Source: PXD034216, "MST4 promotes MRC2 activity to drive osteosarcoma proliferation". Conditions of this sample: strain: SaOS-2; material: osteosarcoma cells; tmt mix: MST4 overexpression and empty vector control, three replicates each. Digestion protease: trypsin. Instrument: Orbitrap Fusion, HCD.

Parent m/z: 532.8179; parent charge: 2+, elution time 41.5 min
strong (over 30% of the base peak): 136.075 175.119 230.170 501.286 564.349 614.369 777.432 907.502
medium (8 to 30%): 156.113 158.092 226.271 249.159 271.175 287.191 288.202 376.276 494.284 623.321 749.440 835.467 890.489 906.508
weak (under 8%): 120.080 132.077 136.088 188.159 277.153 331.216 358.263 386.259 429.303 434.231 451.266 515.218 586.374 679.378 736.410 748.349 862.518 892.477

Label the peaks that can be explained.
175.119 y1 +R | 288.202 y2 +L | 451.266 y3 +Y | 564.349 y4 +L | 679.378 y5 +D | 287.191 b1 +(tmt)-G | 386.259 b2 +V | 501.286 b3 +D | 614.369 b4 +L | 777.432 b5 +Y | 158.092 y1-NH3 | 271.175 y2-NH3 | 358.263 a2 | 586.374 a4 | 749.440 a5 | 249.159 int LY-CO | 277.153 int LY | 136.075 imm Y | 230.170 cleaved tag

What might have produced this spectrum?
1) (tmt)-GVDLYLR [very high]

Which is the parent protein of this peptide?
Exportin-T (XPOT, O43592), residues 138 to 144.

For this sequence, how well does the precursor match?
m/z calculated: 532.8187. Resulting error: -1.5 ppm.

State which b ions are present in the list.
b1, b2, b3, b4 and b5.